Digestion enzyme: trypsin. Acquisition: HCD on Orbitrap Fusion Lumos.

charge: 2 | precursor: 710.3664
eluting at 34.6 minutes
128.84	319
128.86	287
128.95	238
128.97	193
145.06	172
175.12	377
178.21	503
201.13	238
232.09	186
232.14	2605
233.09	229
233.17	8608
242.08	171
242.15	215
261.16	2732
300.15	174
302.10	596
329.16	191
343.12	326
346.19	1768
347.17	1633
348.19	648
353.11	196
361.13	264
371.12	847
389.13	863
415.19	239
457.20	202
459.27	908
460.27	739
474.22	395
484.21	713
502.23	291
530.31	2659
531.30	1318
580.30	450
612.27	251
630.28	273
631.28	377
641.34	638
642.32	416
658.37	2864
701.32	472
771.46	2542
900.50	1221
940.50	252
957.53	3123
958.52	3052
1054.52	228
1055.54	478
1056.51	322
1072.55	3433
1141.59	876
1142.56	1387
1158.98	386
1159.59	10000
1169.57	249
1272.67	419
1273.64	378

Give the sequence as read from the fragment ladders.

The precursor appears at m/z 710.3664 with charge 2+; its neutral mass is 1418.718 Da.

y series, C-terminal end first, starting from the mass of water plus a proton (19.018):
y1 175.12: +156.10 = R
y2 232.14: +57.02 = G
y3 346.19: +114.05 = N
y4 459.27: +113.08 = L/I
y5 530.31: +71.04 = A
y6 658.37: +128.06 = Q
y7 771.46: +113.09 = L/I
y8 900.50: +129.04 = E
y9 957.53: +57.03 = G
y10 1072.55: +115.02 = perhaps D
y11 1159.59: +87.04 = S
y12 1272.67: +113.08 = L/I
MH+ exceeds the last y ion by 147.06, corresponding to F

b series from the N-terminal end, starting value H+ (1.007):
b2 261.16: +260.15 = a gap that fits F + L/I (order open)
b3 348.19: +87.03 = S

These singly charged ions give only part of the sequence: FLS<115.02>GELQALNGR. L is written for L/I.

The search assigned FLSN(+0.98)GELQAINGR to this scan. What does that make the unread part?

N(+0.98) accounts for the 115.02 gap (calc. 115.027).
Peptide mass: 1418.715 Da (calculated).

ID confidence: 95%
Interpreted peaks: 175.12 y1, 201.13 internal LS, 232.14 y2, 233.17 a2, 242.15 internal LQ, 261.16 b2, 302.10 internal N(+0.98)GE, 329.16 y3-NH3, 346.19 y3, 348.19 b3, 389.13 internal SN(+0.98)GE, 415.19 internal N(+0.98)GEL, 459.27 y4, 502.23 b5-H2O, 530.31 y5, 580.30 y11++, 631.28 b6-H2O, 641.34 y6-NH3, 658.37 y6, 771.46 y7, 900.50 y8, 940.50 y9-NH3, 957.53 y9, 1054.52 y10-H2O, 1055.54 y10-NH3, 1072.55 y10, 1141.59 y11-H2O, 1142.56 y11-NH3, 1159.59 y11, 1272.67 y12